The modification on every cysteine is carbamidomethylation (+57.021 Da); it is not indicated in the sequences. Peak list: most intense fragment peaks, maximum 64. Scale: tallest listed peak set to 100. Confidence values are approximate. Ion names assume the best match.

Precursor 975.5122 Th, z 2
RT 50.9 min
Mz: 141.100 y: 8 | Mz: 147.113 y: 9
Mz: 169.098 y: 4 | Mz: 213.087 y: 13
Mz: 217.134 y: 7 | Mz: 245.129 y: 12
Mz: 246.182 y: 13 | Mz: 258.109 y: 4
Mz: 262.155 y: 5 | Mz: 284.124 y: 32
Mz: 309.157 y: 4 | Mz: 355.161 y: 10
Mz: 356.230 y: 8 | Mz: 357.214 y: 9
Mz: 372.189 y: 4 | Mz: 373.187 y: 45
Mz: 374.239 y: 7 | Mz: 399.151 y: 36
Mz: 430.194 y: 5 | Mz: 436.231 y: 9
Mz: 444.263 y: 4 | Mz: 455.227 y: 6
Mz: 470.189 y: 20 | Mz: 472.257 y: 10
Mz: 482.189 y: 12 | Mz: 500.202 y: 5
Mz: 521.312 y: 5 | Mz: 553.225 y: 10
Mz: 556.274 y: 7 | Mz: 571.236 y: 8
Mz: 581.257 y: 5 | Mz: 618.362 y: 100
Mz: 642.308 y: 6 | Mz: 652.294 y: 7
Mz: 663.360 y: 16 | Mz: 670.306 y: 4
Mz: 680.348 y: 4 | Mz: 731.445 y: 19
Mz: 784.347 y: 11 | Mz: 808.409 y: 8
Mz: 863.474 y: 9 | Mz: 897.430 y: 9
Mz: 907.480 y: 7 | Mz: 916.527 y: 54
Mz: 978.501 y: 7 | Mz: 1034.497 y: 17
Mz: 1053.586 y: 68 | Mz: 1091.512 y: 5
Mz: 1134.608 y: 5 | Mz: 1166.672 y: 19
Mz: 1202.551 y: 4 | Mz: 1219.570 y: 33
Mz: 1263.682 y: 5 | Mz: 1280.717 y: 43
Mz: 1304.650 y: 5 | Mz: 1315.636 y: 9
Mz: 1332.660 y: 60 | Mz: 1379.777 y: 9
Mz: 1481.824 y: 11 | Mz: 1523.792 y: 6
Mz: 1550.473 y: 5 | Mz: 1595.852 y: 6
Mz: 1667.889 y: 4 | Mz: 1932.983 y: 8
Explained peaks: 147.113 -> y1, 246.182 -> y2, 374.239 -> y3, 521.312 -> y4, 618.362 -> y5, 731.445 -> y6, 916.527 -> y8, 1053.586 -> y9, 1166.672 -> y10, 1280.717 -> y11, 1379.777 -> y12, 1595.852 -> y14, 169.098 -> b2, 284.124 -> b3, 355.161 -> b4, 470.189 -> b5, 571.236 -> b6, 670.306 -> b7, 784.347 -> b8, 897.430 -> b9, 1034.497 -> b10, 1091.512 -> b11, 1219.570 -> b12, 1332.660 -> b13, 356.230 -> y3-H2O, 357.214 -> y3-NH3, 1263.682 -> y11-NH3, 553.225 -> b6-H2O, 652.294 -> b7-H2O, 1202.551 -> b12-NH3, 1315.636 -> b13-NH3, 141.100 -> a2, 642.308 -> a7, 213.087 -> internal-PD, 217.134 -> internal-PF-CO, 245.129 -> internal-PF, 373.187 -> internal-PFQ, 399.151 -> internal-PDAD, 430.194 -> internal-DTVN, 436.231 -> internal-IHGQ, 472.257 -> internal-PFQV, 500.202 -> internal-PDADT
ID: APDADTVNIHGQLPFQVK
Assignment confidence: 0.99
Competing matches: none close
PTMs: none | Molecular formula: C87H136N24O27 | Calculated mass: 1949.0007 Da | Precursor mass error: +4.7 ppm | Share of listed intensity explained: 84% | Cleavages seen: 16 of 17 | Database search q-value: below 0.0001 | Precursor neutral mass: 1949.010 Da | Residues the ladder does not order: A1-P2

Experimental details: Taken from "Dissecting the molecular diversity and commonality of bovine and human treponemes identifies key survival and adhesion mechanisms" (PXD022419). Conditions of this sample: organism: Treponema phagedenis; material: cell pellet. Cleavage enzyme: trypsin. These spectra were measured on Q Exactive.